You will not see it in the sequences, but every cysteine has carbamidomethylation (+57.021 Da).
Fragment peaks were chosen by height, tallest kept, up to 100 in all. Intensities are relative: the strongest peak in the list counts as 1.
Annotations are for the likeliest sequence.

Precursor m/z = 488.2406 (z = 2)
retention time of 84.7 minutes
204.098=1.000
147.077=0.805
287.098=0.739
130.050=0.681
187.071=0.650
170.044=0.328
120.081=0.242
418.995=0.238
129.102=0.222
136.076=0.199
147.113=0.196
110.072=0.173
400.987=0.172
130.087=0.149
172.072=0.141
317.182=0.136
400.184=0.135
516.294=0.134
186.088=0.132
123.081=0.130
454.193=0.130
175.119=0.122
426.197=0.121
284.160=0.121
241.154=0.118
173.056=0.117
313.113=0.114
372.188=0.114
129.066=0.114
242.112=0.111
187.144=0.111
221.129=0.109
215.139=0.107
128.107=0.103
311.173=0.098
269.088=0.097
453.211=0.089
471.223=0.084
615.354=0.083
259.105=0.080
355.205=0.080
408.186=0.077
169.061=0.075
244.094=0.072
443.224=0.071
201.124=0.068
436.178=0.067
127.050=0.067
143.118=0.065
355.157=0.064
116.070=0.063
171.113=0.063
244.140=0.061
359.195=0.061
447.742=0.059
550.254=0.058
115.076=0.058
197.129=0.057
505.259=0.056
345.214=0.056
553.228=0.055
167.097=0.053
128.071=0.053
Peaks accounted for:
129.066  y1-H2O
130.050  y1-NH3
143.118  int. LG-CO
147.077  y1
171.113  int. LG
172.072  int. GN
173.056  b2
186.088  y2-H2O
187.071  y2-NH3
187.144  int. TL-CO
197.129  int. TL-H2O
204.098  y2
215.139  int. TL
259.105  a3
269.088  b3-H2O
287.098  b3
317.182  y3
359.195  int. STLG
372.188  a4
400.184  b4
443.224  a5
453.211  b5-H2O
454.193  b5-NH3
471.223  b5
505.259  y5
Match: DGNLASTLGQ (confidence 0.99)
Modifications: none | Chemical formula: C39H66N12O17 | Precursor mass error: -0.2 ppm | Explained intensity: 57% | Backbone bonds with an ion: 7 of 9 | Precursor neutral mass: 974.467 Da | Termini: one end was not made by the enzyme | Stretches of unproven order: D1-G2, S6-T7

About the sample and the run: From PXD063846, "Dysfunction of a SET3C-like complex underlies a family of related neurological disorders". Sample organism: Mus musculus. The sample: strain: Flp-In T-REx 293; material: cells; genotype: TBLR1 knockout; treatment: bait: wild-type TBLR1-mCherry. Proteolysis was carried out with trypsin. The fragments were produced by HCD.